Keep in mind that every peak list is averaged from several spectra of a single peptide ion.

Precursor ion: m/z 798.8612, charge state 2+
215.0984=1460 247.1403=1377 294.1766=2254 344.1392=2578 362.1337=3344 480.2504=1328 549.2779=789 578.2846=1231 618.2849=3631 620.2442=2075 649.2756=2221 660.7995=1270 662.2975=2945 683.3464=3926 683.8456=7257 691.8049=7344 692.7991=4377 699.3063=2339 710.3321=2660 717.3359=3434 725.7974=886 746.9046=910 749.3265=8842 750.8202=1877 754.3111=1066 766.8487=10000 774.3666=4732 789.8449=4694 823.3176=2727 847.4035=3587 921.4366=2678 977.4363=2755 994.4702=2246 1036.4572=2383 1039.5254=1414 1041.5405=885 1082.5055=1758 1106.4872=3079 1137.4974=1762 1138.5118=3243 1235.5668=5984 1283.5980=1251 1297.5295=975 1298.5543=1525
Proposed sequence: VDM(ox)PGSFHTEWFK
Confidence: confident, 99%
Alternatives: none
Modified residues: oxidation on M3
Calculated monoisotopic mass: 1595.7079 Da
Matched intensity: 50%
Bonds covered: 10 of 12
Residues the ladder does not order: G5-S6, T9-E10
Matched peaks: 766.85 precursor-CH4SO++, 749.33 y12++, 691.80 y11++, 1235.57 y10, 789.84 precursor-H2O++, 618.28 y10++, 847.40 y6, 362.13 b3, 1138.51 y9, 977.44 y7-NH3, 710.33 y5, 294.18 y2, 994.47 y7, 215.10 b2, 480.25 y3, 725.80 b12++

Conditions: The sample was prepared from Zea mays. Fragmentation: CID.